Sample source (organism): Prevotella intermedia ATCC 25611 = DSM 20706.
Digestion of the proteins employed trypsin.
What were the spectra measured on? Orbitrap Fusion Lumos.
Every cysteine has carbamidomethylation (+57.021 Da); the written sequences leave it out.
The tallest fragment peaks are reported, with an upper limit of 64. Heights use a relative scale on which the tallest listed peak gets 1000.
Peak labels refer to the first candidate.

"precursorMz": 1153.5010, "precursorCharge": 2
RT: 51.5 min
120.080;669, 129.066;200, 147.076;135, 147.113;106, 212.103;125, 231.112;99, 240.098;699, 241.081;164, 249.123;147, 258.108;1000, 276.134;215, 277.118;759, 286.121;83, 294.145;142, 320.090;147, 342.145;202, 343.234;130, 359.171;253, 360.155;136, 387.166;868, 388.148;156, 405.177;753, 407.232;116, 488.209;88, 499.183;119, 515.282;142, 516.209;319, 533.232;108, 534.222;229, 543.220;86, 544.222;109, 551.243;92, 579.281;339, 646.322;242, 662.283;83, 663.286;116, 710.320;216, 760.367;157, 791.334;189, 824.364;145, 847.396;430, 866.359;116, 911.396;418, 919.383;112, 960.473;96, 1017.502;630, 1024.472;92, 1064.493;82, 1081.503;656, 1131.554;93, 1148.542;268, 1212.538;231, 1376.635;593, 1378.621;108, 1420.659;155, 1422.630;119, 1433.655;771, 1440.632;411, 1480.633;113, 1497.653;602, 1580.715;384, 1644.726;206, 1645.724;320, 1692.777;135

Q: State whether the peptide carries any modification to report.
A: Yes. Modification(s): oxidation on M18.

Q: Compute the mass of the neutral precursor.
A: The expression (m/z − 1.00728) × 2 evaluates to 2304.987 Da.

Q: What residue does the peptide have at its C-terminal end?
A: It is lysine (K).

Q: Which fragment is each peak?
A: 120.080 imm(F), 147.113 y1, 240.098 b2-H2O, 241.081 b2-NH3, 249.123 int FE-CO, 258.108 b2, 276.134 int QF, 277.118 int FE, 286.121 int GPM, 320.090 int GDM[+15.9949], 343.234 y3-CH4SO, 387.166 b3-H2O, 388.148 b3-NH3, 405.177 b3, 407.232 y3, 515.282 y5-CH4SO, 516.209 b4-H2O, 533.232 int QFEQ, 534.222 b4, 579.281 y5, 646.322 y6-CH4SO, 662.283 b5, 663.286 y12-H2O^2, 710.320 y6, 760.367 y7-CH4SO, 791.334 b6-H2O, 824.364 y7, 847.396 y8-CH4SO, 911.396 y8, 1017.502 y10-CH4SO, 1024.472 y9, 1081.503 y10, 1148.542 y11-CH4SO, 1212.538 y11, 1376.635 y13-CH4SO, 1422.630 y13-H2O, 1433.655 y14-CH4SO, 1440.632 y13, 1480.633 y14-NH3, 1497.653 y14, 1644.726 y15, 1645.724 y15 iso1

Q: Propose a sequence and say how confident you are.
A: EQFEQFGPMMGLSNMGDM[+15.9949]IK (0.99)

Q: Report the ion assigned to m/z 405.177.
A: m/z 405.177 is b3: the first 3 residues (EQF), charge 1+.

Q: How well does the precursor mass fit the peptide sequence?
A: By calculation the m/z is 1153.5016, which means an error of -0.6 ppm.

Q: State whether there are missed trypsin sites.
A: The peptide contains none.